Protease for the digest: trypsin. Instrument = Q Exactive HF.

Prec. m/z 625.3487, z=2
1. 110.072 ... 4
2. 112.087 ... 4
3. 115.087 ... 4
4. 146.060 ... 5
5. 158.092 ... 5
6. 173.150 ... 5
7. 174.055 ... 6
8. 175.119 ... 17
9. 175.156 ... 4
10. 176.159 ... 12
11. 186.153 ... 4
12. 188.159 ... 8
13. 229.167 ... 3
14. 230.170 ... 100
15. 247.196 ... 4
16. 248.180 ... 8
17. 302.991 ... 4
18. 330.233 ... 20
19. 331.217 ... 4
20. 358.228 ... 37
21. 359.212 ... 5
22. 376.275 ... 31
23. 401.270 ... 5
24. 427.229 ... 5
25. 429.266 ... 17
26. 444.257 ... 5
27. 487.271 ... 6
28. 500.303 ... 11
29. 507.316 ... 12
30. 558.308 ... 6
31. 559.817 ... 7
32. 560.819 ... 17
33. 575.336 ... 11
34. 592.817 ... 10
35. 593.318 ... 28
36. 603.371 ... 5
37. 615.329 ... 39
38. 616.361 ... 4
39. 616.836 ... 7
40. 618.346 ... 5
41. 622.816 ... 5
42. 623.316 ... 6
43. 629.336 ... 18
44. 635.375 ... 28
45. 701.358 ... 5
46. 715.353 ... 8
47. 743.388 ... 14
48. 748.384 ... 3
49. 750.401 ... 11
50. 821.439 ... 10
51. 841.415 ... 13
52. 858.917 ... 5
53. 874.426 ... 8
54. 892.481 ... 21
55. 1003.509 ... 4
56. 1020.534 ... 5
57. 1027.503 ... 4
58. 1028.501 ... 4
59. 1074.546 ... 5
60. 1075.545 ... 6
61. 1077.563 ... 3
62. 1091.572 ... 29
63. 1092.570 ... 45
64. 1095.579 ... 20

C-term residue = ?
K, lysine.

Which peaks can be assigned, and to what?
376.275 y1
507.316 y2
635.375 y3
750.401 y4
821.439 y5
892.481 y6
358.228 b1
429.266 b2
500.303 b3
615.329 b4
743.388 b5
874.426 b6
618.346 y3-NH3
330.233 a1
401.270 a2
616.836 parent-NH3++
230.170 cleaved tag

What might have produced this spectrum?
#1 [+229.1629]-QAADQMK[+229.1629]: 99%

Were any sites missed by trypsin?
None.